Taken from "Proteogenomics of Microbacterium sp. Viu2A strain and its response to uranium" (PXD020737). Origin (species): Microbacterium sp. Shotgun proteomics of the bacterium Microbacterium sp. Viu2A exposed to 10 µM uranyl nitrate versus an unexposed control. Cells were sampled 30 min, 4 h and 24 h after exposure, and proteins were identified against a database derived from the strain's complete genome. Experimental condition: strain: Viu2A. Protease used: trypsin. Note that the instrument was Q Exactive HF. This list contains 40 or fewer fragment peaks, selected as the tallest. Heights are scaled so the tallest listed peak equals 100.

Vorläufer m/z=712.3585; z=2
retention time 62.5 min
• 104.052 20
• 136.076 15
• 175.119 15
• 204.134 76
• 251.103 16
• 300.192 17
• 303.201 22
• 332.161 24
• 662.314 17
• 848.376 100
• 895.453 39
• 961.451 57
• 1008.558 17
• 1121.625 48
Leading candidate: YSVLLGEGTAEER
P(correct): 90%
Alternatives: none found
Elemental formula: C61H98N16O23 | Monoisotopic mass: 1422.6991 Da | Precursor mass error: +2.4 ppm | Matched intensity: 54% | Cleavages seen: 5 of 12 | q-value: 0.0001 | From protein: Ribosome small subunit-dependent GTPase A (rsgA, A0ACD4B227) | Residues: 57-69 | Observed mass: 1422.702 Da
Peak identities: 848.376: y8; 961.451: y9; 332.161: b3-H2O; 300.192: internal SVL; 662.314: y6; 251.103: b2; 136.076: imm Y; 175.119: y1